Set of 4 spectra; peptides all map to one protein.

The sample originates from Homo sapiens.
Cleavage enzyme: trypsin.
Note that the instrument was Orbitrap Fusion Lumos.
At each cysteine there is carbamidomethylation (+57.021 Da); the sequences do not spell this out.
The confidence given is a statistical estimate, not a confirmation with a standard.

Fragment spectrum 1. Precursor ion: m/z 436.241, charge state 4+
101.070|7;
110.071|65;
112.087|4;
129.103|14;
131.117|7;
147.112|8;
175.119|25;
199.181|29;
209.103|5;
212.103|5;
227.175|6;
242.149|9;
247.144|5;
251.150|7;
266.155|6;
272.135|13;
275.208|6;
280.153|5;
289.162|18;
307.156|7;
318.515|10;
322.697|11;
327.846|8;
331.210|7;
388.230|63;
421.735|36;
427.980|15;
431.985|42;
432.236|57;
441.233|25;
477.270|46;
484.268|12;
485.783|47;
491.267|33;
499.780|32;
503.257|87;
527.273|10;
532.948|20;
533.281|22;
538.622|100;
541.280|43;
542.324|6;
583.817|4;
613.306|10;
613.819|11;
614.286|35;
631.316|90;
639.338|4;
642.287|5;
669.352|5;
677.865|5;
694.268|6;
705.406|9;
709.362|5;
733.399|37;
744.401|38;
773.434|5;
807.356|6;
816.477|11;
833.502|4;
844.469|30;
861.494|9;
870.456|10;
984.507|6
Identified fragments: 101.070 [imm Q], 110.071 [imm H], 112.087 [imm R-NH3], 175.119 [y1], 209.103 [internal-AH], 242.149 [internal-QL], 251.150 [internal-HL], 272.135 [y2-NH3], 280.153 [b4-NH3++], 289.162 [y2], 307.156 [y5-H2O++], 388.230 [y3], 431.985 [p-NH3++++], 432.236 [y11+++], 441.233 [y7++], 484.268 [y12+++], 491.267 [b8-NH3++], 499.780 [b8++], 503.257 [y4], 527.273 [y9++], 538.622 [y13+++], 583.817 [y10++], 613.306 [y5-H2O], 614.286 [y5-NH3], 631.316 [y5], 639.338 [y11-NH3++], 669.352 [b11-NH3++], 677.865 [b11++], 744.401 [y6], 773.434 [b6-NH3], 833.502 [a7], 844.469 [b7-NH3], 861.494 [b7]
Call: KYRQLTAHLQDVNR
Estimated confidence: almost certain
Could also be: none found

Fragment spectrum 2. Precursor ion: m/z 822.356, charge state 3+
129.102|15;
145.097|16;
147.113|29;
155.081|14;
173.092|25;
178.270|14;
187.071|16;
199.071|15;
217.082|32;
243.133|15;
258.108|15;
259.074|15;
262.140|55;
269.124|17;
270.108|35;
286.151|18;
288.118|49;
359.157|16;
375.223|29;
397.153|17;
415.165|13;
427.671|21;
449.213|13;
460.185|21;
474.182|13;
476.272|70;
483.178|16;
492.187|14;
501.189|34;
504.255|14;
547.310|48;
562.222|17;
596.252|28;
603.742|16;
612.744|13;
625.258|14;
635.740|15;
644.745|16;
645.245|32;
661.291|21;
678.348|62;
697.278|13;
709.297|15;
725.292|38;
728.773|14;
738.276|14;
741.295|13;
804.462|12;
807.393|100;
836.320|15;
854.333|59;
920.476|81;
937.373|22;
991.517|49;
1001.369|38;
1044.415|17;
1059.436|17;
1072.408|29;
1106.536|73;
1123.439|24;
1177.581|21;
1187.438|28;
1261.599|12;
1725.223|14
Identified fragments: 129.102 [y1-H2O], 145.097 [internal-TA-CO], 147.113 [y1], 155.081 [internal-TA-H2O], 173.092 [internal-TA], 187.071 [internal-AD], 199.071 [internal-DT-H2O], 217.082 [internal-DT], 243.133 [internal-IE], 258.108 [internal-ADA], 262.140 [y2], 269.124 [b2-NH3], 270.108 [internal-ADT-H2O], 286.151 [b2], 288.118 [internal-ADT], 359.157 [internal-ADTA], 375.223 [y3], 427.671 [b6++], 449.213 [b3], 476.272 [y4], 492.187 [b7-H2O++], 501.189 [b7++], 547.310 [y5], 596.252 [b4], 635.740 [b10-H2O++], 644.745 [b10++], 661.291 [b5-CH4SO], 678.348 [y6], 725.292 [b5], 728.773 [b12-H2O++], 807.393 [y7], 836.320 [b6-H2O], 854.333 [b6], 920.476 [y8], 937.373 [b7-CH4SO], 991.517 [y9], 1001.369 [b7], 1044.415 [a8], 1072.408 [b8], 1106.536 [y10], 1123.439 [b9-CH4SO], 1177.581 [y11], 1187.438 [b9], 1261.599 [y12-NH3]
Call: ERYM[Oxidation]EEM[Oxidation]ADTADAIEMATLDK
Estimated confidence: almost certain
Could also be: none found

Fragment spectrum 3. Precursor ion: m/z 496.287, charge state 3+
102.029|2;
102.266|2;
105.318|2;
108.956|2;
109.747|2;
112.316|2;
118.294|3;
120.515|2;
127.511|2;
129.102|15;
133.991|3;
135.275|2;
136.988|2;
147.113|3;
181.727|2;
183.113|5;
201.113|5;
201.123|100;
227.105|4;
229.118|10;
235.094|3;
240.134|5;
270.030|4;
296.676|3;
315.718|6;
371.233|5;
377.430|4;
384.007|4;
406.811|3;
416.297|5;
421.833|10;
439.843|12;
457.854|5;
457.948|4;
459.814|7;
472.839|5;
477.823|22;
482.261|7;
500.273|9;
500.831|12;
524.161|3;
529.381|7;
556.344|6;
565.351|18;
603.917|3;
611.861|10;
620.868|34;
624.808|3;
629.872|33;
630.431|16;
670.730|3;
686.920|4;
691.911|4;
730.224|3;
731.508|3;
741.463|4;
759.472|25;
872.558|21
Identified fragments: 129.102 [y1-H2O], 147.113 [y1], 201.123 [a2], 229.118 [b2], 315.718 [y5++], 371.233 [y6-H2O++], 416.297 [y3], 457.948 [y11+++], 500.273 [internal-LEEK], 500.831 [y8++], 529.381 [y4], 556.344 [y9-H2O++], 565.351 [y9++], 620.868 [y10-H2O++], 629.872 [y10++], 630.431 [y5], 741.463 [y6-H2O], 759.472 [y6], 872.558 [y7]
Call: DLEEKLETLRLK
Estimated confidence: almost certain
Could also be: none found

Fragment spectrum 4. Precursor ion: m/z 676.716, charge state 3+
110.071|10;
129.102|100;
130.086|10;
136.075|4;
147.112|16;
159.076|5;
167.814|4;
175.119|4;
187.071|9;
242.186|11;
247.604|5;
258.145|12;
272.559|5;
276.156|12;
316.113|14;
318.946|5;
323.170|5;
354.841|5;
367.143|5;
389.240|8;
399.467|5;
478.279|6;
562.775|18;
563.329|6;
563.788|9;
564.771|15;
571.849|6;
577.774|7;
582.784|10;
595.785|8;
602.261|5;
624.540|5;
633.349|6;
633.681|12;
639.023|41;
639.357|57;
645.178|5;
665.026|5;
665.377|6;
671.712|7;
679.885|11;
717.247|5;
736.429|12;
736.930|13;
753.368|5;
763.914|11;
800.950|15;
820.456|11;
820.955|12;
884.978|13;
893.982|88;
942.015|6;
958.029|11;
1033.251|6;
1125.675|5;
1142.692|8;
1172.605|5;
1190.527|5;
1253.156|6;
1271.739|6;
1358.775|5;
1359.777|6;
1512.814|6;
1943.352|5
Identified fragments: 129.102 [y1-H2O], 130.086 [y1-NH3], 147.112 [y1], 242.186 [b2], 258.145 [y2-H2O], 276.156 [y2], 316.113 [internal-GEE], 389.240 [y3], 571.849 [y10++], 639.023 [y17+++], 639.357 [y17+++ isotope], 679.885 [y12++], 736.429 [y13++], 736.930 [y13++ isotope], 763.914 [b14++], 800.950 [y14++], 820.456 [b15++], 820.955 [b15++ isotope], 884.978 [y16-H2O++], 893.982 [y16++], 958.029 [y17++], 1142.692 [y10], 1271.739 [y11], 1358.775 [y12], 1359.777 [y12 isotope]
Call: IKGEELSEANVRLSLLEK
Estimated confidence: almost certain
Could also be: none found

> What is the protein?
Dynactin subunit 1 (DCTN1, Q14203).

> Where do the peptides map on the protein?
DLEEKLETLRLK (226-237), ERYMEEMADTADAIEMATLDK (291-311), KYRQLTAHLQDVNR (519-532), IKGEELSEANVRLSLLEK (961-978).

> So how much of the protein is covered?
65 of 1278 residues (5%).